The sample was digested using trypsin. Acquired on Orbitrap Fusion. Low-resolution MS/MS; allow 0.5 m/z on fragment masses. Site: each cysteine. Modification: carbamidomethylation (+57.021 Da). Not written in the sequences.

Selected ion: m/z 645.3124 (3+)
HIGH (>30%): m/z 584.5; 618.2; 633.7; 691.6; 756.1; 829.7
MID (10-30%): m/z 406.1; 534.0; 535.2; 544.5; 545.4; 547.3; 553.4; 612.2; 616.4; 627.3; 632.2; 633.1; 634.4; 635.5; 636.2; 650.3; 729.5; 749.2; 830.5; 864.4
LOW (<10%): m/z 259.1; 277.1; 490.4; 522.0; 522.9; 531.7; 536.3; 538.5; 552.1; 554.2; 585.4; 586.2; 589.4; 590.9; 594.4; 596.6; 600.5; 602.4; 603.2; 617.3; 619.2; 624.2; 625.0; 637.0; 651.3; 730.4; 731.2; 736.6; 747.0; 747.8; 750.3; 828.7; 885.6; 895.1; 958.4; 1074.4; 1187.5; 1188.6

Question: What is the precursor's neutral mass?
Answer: A neutral mass of 1932.915 Da follows from (m/z − 1.00728) × 3.

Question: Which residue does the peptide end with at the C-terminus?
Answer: Lysine (K)

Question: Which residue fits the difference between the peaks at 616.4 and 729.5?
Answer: Here the gap is 113.1, a match for leucine or isoleucine (L/I) with its residue mass of 113.1.

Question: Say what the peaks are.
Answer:
y5	545.4
y6 +A	616.4
y7 +L	729.5
y9++ +HL	490.4
y10++ +S	534.0
y11++ +T	584.5
y12++ +V	633.7
y13++ +D	691.6
y14++ +E	756.1
y15++ +M[Oxidation]	829.7
b2 +EM[Oxidation]	277.1
b2-H2O	259.1
b3-H2O	406.1
b5-H2O	650.3
b6-H2O	749.2
b10-H2O	1187.5
b4 or y15+++	553.4
y6 M+1	617.3
y7 M+1	730.4
b6-H2O M+1	750.3
b10-H2O M+1	1188.6

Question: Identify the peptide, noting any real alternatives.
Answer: EM[Oxidation]M[Oxidation]EDVTSHLLAEGVLK (prob. 99%)

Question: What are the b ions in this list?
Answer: b2.

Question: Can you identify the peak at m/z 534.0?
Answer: At m/z 534.0: y10++, corresponding to the last 10 residues (SHLLAEGVLK), charge 2+.